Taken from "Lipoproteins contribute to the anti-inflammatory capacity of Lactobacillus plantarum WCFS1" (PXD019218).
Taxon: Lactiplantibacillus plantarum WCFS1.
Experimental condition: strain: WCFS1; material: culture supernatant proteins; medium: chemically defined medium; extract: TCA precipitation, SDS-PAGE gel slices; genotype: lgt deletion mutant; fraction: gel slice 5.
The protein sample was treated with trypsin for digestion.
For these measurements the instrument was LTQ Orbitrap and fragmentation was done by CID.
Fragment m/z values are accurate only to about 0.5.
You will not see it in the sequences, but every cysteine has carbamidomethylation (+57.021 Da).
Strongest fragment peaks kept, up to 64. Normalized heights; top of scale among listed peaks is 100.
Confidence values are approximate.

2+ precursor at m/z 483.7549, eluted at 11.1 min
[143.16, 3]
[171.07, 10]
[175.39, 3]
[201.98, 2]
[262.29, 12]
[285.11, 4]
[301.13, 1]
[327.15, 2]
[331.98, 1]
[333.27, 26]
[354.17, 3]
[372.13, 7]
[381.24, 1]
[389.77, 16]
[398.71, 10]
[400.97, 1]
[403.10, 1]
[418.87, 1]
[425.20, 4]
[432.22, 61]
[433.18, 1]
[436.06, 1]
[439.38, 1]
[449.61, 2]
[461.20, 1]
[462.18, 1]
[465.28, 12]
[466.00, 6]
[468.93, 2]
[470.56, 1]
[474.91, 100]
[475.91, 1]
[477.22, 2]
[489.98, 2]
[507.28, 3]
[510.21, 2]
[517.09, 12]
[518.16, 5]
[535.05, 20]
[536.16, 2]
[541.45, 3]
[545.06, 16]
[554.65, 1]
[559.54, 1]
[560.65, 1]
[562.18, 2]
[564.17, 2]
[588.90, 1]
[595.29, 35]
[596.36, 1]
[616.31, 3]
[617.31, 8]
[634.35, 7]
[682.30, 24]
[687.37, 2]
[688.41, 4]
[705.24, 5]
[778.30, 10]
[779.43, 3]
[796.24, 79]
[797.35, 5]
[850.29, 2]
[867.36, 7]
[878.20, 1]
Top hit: VANSYVASR - confident
Calculated monoisotopic mass: 965.4930 Da; Precursor mass error: +2.3 ppm; Species: Lactiplantibacillus plantarum; Order taken from the database: S8-R9
Marked peaks: a2 143.16, b2 171.07, y2 262.29, b3 285.11, y3 333.27, b4-H2O 354.17, b4 372.13, y7-H2O++ 389.77, y7++ 398.71, y8-H2O++ 425.20, y4 432.22, y4 13C 433.18, p-H2O++ 474.91, a5 507.28, b5-H2O 517.09, y5 595.29, y5 13C 596.36, b6-H2O 616.31, b6-NH3 617.31, b6 634.35, y6 682.30, b7-H2O 687.37, b7-NH3 688.41, b7 705.24, y7-H2O 778.30, y7-H2O 13C 779.43, y7 796.24, y7 13C 797.35, y8 867.36